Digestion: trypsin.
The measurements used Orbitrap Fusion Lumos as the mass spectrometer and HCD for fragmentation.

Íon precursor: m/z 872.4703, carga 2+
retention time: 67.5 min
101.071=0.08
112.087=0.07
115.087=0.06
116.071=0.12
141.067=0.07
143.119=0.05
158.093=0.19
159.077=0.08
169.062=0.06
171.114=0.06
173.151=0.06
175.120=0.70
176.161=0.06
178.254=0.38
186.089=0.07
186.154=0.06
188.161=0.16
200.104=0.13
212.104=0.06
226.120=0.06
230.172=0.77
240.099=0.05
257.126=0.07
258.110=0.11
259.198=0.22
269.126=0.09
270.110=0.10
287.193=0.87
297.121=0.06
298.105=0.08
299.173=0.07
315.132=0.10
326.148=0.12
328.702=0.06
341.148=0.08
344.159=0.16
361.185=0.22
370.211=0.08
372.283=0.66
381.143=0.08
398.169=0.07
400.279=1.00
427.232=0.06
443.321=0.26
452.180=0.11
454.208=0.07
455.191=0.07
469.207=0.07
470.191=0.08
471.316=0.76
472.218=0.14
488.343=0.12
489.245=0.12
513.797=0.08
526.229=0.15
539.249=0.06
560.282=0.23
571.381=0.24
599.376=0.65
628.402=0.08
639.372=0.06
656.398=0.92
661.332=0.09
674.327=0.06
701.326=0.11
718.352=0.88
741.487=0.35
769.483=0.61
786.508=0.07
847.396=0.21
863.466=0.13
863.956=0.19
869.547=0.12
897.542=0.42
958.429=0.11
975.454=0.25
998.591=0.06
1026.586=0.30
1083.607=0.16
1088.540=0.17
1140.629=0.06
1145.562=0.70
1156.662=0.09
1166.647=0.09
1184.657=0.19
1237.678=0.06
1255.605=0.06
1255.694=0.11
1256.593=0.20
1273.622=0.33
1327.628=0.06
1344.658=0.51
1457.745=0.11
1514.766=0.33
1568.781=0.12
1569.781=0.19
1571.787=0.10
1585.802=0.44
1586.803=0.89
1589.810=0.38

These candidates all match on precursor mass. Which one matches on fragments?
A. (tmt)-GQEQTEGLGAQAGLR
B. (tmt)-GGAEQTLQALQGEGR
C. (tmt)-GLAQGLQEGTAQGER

It is C, (tmt)-GLAQGLQEGTAQGER.

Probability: 99%
Matched peaks: 101.07 (immonium Q) | 112.09 (immonium R-NH3) | 141.07 (int GT-H2O) | 143.12 (int GL-CO) | 158.09 (y1-NH3) | 159.08 (int GT) | 171.11 (int GL) | 175.12 (y1) | 186.09 (int QG) | 200.10 (int AQ) | 230.17 (cleaved tag) | 240.10 (int QE-H2O) | 257.13 (int AQG) | 258.11 (int QE) | 259.20 (a1) | 287.19 (b1) | 297.12 (int QEG-H2O) | 299.17 (int QGL) | 315.13 (int QEG) | 344.16 (y3-NH3) | 361.19 (y3) | 370.21 (int LAQG) | 372.28 (a2) | 400.28 (b2) | 427.23 (int QGLQ) | 443.32 (a3) | 471.32 (b3) | 472.22 (y4-NH3) | 489.25 (y4) | 560.28 (y5) | 571.38 (a4) | 599.38 (b4) | 628.40 (a5) | 639.37 (b5-NH3) | 656.40 (b5) | 661.33 (y6) | 701.33 (y7-NH3) | 718.35 (y7) | 741.49 (a6) | 769.48 (b6) | 847.40 (y8) | 863.47 (p-H2O^2) | 863.96 (p-NH3^2) | 869.55 (a7) | 897.54 (b7) | 958.43 (y9-NH3) | 975.45 (y9) | 998.59 (a8) | 1026.59 (b8) | 1083.61 (b9) | 1088.54 (y10) | 1145.56 (y11) | 1156.66 (a10) | 1166.65 (b10-H2O) | 1184.66 (b10) | 1237.68 (b11-H2O) | 1255.61 (y12-H2O) | 1255.69 (b11) | 1256.59 (y12-NH3) | 1273.62 (y12) | 1327.63 (y13-NH3) | 1344.66 (y13) | 1457.75 (y14)